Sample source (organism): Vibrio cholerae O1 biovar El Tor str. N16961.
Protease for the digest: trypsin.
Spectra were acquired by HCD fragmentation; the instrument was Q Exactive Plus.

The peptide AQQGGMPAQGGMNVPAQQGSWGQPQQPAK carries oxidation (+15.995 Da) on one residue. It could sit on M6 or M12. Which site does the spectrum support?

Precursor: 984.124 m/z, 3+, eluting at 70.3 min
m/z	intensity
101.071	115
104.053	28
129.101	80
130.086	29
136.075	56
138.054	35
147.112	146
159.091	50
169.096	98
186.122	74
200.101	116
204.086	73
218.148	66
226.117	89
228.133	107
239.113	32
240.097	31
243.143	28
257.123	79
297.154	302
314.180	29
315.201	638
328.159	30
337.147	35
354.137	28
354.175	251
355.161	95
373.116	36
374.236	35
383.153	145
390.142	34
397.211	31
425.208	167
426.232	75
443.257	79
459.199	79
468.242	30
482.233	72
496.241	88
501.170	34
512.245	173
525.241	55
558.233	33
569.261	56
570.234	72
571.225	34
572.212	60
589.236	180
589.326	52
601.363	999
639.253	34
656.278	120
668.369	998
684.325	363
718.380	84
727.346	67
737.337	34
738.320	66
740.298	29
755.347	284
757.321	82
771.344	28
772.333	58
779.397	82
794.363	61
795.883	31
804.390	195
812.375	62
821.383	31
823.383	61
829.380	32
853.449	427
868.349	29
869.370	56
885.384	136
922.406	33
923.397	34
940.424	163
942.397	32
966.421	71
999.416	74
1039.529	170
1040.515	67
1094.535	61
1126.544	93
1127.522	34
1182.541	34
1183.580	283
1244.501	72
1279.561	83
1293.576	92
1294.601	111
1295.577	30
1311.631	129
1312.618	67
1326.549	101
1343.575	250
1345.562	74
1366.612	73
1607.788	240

Site assignment: M6 (AQQGGM[Oxidation]PAQGGMNVPAQQGSWGQPQQPAK). When tested against b6 at 589.236, b8 at 757.321 and b9 at 885.384, the placement at M6 holds and the placement at M12 does not.

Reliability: 99%
Fragment matches:
| m/z | ion |
|---|---|
| 101.071 | imm. Q |
| 104.053 | imm. M |
| 129.101 | y1-H2O |
| 130.086 | y1-NH3 |
| 147.112 | y1 |
| 159.091 | imm. W |
| 169.096 | internal PA |
| 200.101 | b2 |
| 218.148 | y2 |
| 226.117 | internal QP |
| 257.123 | internal QQ |
| 297.154 | internal PAQ |
| 315.201 | y3 |
| 328.159 | b3 |
| 354.175 | internal QPQ |
| 390.142 | internal QGGM[Oxidation] |
| 425.208 | internal PAQQ |
| 426.232 | y4-NH3 |
| 443.257 | y4 |
| 482.233 | internal QPQQ |
| 525.241 | b6-CH4SO |
| 569.261 | internal PAQQGS |
| 571.225 | b6-H2O |
| 572.212 | b6-NH3 |
| 589.236 | b6 |
| 668.369 | y6 |
| 740.298 | b8-NH3 |
| 757.321 | b8 |
| 779.397 | y7-NH3 |
| 795.883 | y15-NH3(2+) |
| 804.390 | y15(2+) |
| 821.383 | b9-CH4SO |
| 853.449 | y8 |
| 868.349 | b9-NH3 |
| 885.384 | b9 |
| 942.397 | b10 |
| 999.416 | b11 |
| 1039.529 | y9 |
| 1126.544 | y10 |
| 1183.580 | y11 |
| 1244.501 | b13 |
| 1294.601 | y12-NH3 |
| 1311.631 | y12 |
| 1326.549 | b14-NH3 |
| 1343.575 | b14 |
| 1607.788 | y15 |